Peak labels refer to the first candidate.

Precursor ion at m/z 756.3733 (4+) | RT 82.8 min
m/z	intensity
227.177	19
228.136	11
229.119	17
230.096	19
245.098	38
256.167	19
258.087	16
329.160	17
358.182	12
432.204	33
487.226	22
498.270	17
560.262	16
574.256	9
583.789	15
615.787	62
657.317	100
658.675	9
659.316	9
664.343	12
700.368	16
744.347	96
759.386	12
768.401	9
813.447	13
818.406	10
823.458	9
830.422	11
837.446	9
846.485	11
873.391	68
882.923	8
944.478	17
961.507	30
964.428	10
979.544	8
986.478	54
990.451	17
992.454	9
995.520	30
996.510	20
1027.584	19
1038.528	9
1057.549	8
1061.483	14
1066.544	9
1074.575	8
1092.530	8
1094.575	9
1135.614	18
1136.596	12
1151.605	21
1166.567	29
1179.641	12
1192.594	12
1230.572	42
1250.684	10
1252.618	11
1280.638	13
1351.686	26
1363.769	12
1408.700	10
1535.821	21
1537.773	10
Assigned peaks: 432.20 y3, 560.26 y5, 657.32 y6, 329.16 y6^2+, 744.35 y7, 873.39 y8, 986.48 y9, 1230.57 y11, 615.79 y11^2+, 256.17 b3, 1250.68 b13, 1363.77 b14, 1535.82 b16, 768.40 b16^2+, 1166.57 y11-CH4SO, 583.79 y11-CH4SO^2+, 1066.54 b21-H2O^2+, 227.18 LL internal, 245.10 PM(ox) internal, 358.18 PM(ox)L internal, 487.23 PM(ox)LE internal, 574.26 PM(ox)LES internal
Peptide matches: {"ALAEGVSASLHTLLGDPC(cam)PM(ox)LESPGAPC(cam)R": "90%"}
Mods: carbamidomethylation on C18, oxidation on M20 and carbamidomethylation on C28 | Molecular formula: C127H208N36O43S3 | Intensity explained: 56% | Backbone bonds with an ion: 11 of 28 | Protein match: Protein deacetylase HDAC6 (HDAC6, Q9UBN7) | Taxon: Homo sapiens | Neutral mass: 3021.464 Da

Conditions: Species: Homo sapiens. Sample details: strain: HEK293T; material: cells; genotype: overexpression of Flag-tagged human RIPK1; treatment: anti-Flag pull-down of Flag-RIPK1; extract: anti-Flag immunoprecipitate, in-gel tryptic digest. Peptides were produced with trypsin as the protease. How were the spectra acquired? On Orbitrap Fusion, using HCD.